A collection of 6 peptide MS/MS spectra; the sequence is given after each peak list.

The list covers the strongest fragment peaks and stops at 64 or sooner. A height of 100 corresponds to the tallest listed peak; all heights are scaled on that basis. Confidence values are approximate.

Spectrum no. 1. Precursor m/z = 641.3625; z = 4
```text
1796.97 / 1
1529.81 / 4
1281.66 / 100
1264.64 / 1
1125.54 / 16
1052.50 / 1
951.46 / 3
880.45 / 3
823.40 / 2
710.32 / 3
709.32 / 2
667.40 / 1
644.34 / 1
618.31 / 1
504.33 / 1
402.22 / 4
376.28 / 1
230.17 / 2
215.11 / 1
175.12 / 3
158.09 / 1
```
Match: [TMT6plex]-YNHINAK[TMT6plex]DDLPGVYQK[TMT6plex], 0.90
Elemental formula: C108[13C]12H187N26[15N]3O32 | From protein: Superkiller complex protein 3 (SKIC3, Q6PGP7) | Organism: Homo sapiens
Assignments:
b9 1529.81
intact tag 230.17
b3 644.34
y3 667.40
y1 376.28
b12 1796.97
y2 504.33

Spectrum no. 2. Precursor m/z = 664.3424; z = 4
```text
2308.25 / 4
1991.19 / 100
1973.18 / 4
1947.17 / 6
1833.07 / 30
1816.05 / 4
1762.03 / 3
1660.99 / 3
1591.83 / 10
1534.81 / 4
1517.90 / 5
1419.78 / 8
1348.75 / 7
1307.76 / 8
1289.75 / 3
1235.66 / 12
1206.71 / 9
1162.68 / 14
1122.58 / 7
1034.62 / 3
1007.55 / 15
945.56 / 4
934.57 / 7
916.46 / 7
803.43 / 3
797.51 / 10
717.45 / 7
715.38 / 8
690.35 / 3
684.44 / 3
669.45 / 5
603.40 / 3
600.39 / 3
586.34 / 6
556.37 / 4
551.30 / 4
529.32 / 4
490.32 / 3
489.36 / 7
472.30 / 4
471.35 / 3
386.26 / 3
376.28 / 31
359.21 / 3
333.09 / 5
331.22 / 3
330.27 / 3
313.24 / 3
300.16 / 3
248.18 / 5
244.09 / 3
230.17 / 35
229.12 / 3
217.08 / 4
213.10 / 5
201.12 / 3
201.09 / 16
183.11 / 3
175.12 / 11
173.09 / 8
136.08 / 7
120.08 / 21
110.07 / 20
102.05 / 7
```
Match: [TMT6plex]-ELGGESNFGDALLDAGESMK[TMT6plex]R, 0.99
Elemental formula: C107[13C]8H186N28[15N]2O39S | From protein: Endophilin-A2 (SH3GL1, Q99961) | Organism: Homo sapiens
Assignments:
intact tag 230.17
F immonium 120.08
y7 1007.55
y9 1235.66
y1 175.12
y13 1591.83
b5 715.38
y11 1419.78
y8 1122.58
E immonium 102.05
y10 1348.75
b7 916.46
b4 586.34
b2 472.30
b3 529.32
y12 1534.81
a1 331.22
b1 359.21
int DAL 300.16
y17³⁺ 690.35
int GGE 244.09

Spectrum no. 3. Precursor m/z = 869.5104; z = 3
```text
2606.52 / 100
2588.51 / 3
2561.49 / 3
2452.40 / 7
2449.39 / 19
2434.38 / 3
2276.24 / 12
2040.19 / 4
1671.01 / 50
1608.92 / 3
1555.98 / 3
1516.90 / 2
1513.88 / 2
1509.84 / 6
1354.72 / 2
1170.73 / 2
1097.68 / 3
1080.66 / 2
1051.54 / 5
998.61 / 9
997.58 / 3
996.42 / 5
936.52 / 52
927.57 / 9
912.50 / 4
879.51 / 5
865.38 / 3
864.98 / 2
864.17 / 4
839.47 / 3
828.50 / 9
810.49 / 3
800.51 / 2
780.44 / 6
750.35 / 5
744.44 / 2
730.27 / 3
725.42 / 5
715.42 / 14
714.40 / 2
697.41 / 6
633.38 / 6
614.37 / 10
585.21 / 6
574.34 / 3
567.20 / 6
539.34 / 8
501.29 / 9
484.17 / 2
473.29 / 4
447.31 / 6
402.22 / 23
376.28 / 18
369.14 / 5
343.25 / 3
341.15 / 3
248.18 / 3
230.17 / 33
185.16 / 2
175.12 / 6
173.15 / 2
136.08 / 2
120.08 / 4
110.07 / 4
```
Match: [TMT6plex]-GDVLTIVAVTK[TMT6plex]DPNWYK[TMT6plex], 0.99
Elemental formula: C113[13C]12H199N24[15N]3O32 | From protein: Tyrosine-protein kinase CSK (CSK, P41240) | Organism: Homo sapiens
Assignments:
prec 2606.52
y5 936.52
b12 1671.01
intact tag 230.17
b2 402.22
y1 376.28
b5 715.42
b4 614.37
b6 828.50
b8 998.61
b3 501.29
b7 927.57
y2 539.34
y8 1509.84
b5-H2O 697.41
y6 1051.54
y3 725.42
a3 473.29
b6-H2O 810.49
y9 1608.92
y4 839.47
b9 1097.68
b11 1555.98
int TK[TMT6plex]D 574.34
Y immonium 136.08
a6 800.51

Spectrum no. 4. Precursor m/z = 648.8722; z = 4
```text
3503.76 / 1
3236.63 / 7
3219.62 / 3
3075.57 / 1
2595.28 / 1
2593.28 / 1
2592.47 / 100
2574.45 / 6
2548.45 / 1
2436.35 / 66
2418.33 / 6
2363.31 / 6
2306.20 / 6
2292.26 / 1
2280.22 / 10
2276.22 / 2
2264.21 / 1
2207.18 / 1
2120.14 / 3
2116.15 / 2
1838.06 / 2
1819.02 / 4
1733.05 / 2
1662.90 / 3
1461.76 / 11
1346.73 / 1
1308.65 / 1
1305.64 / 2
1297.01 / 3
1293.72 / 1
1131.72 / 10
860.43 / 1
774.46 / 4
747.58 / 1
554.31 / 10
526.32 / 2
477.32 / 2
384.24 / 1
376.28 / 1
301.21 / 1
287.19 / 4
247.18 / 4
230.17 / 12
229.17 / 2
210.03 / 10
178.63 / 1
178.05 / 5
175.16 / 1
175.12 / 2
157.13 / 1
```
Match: [TMT6plex]-ASSQQEK[TMT6plex]EDK[TMT6plex]PAETK[TMT6plex], 0.90
Elemental formula: C100[13C]16H194N24[15N]4O37 | From protein: LIM domain and actin-binding protein 1 (LIMA1, Q9UHB6) | Organism: Homo sapiens
Assignments:
prec 2592.47
intact tag 230.17
b9 1461.76
y6 1131.72
y5 774.46
b10 1819.02
y2 477.32
b13 2116.15
y9 1733.05
b6 860.43
y14 2292.26
y1 376.28
b8 1346.73
b1 301.21

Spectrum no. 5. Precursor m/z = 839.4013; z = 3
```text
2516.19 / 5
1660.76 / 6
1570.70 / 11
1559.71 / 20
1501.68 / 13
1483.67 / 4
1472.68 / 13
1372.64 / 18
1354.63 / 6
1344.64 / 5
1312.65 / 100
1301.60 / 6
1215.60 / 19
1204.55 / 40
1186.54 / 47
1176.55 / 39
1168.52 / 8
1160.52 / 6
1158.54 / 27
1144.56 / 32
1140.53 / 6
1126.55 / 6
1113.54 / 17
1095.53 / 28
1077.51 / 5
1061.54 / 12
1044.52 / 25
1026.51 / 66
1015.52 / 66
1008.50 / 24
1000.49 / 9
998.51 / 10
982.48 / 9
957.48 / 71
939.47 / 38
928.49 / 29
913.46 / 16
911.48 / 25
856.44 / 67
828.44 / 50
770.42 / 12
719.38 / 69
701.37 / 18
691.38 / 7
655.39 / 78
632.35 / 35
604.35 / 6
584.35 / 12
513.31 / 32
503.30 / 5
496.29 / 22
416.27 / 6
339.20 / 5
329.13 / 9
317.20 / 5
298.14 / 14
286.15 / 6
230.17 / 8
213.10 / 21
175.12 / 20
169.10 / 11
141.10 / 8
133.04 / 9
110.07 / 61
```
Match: [TMT6plex]-SVSESHTSC[Carbamidomethyl]PAESASDAAPLQR, 0.99
Elemental formula: C99[13C]4H167N30[15N]O40S | From protein: TBC1 domain family member 22A (TBC1D22A, Q8WUA7) | Organism: Homo sapiens
Assignments:
y13 1312.65
y6 655.39
b7 957.48
b5 719.38
b6 856.44
b8-H2O 1026.51
y10 1015.52
H immonium 110.07
a6 828.44
b9-H2O 1186.54
b9 1204.55
a9 1176.55
b7-H2O 939.47
b4 632.35
y4 513.31
y11 1144.56
y9 928.49
b8 1044.52
y4-NH3 496.29
y15 1559.71
y1 175.12
y12 1215.60
b11 1372.64
b5-H2O 701.37
int PAE 298.14
y14 1472.68
b12 1501.68
y5 584.35
y7 770.42
b13-H2O 1570.70
int PA 169.10
C(cam) immonium 133.04
int C[Carbamidomethyl]PA 329.13
int PA-CO 141.10
intact tag 230.17
a5 691.38
y16 1660.76
a4 604.35
b11-H2O 1354.63
y11-H2O 1126.55
b10 1301.60
b2 416.27
y2-NH3 286.15
b1 317.20
b3 503.30
prec 2516.19
a11 1344.64
int PLQ 339.20
b12-H2O 1483.67

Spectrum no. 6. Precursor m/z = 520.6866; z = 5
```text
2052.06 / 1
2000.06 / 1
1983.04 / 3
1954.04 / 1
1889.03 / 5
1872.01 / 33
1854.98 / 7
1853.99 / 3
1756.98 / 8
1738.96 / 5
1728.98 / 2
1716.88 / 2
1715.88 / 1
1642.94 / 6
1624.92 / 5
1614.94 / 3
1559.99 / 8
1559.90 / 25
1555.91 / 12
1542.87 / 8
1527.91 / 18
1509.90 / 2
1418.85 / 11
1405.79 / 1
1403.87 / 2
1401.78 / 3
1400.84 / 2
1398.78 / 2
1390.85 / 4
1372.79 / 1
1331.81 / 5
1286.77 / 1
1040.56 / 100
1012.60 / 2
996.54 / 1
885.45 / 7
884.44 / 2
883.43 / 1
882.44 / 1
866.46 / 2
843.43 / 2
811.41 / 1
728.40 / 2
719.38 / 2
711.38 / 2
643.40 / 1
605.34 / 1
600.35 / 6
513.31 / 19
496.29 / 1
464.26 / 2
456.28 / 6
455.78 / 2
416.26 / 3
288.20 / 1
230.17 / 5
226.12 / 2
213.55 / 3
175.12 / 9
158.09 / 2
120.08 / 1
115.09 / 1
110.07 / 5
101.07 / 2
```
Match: [TMT6plex]-EK[TMT6plex]K[TMT6plex]EESHSNDQSPQIR, 0.99
Elemental formula: C101[13C]12H186N29[15N]3O37 | From protein: Echinoderm microtubule-associated protein-like 4 (EML4, Q9HC35) | Organism: Homo sapiens
Assignments:
b10 1872.01
y4 513.31
a7 1527.91
b7 1555.91
b6 1418.85
y1 175.12
b9 1756.98
b10-NH3 1854.98
y5 600.35
b8 1642.94
H immonium 110.07
b8-H2O 1624.92
b9-H2O 1738.96
b5 1331.81
intact tag 230.17
a6 1390.85
b10-H2O 1853.99
b11-NH3 1983.04
a8 1614.94
y3 416.26
y6 728.40
y6-NH3 711.38
y1-NH3 158.09
b6-H2O 1400.84
Q immonium 101.07
y7 843.43
a9 1728.98
b11 2000.06
y2 288.20
y4-NH3 496.29

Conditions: Sample source (organism): Homo sapiens. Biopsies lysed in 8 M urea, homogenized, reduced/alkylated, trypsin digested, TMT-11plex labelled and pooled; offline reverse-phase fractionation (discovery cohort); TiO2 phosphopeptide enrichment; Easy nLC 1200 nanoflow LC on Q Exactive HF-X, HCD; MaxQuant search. Cleavage enzyme: trypsin. The peptides were measured on Q Exactive HF-X. Peaks come from MaxQuant's processed lists, in which most multiply charged fragments are given as 1+.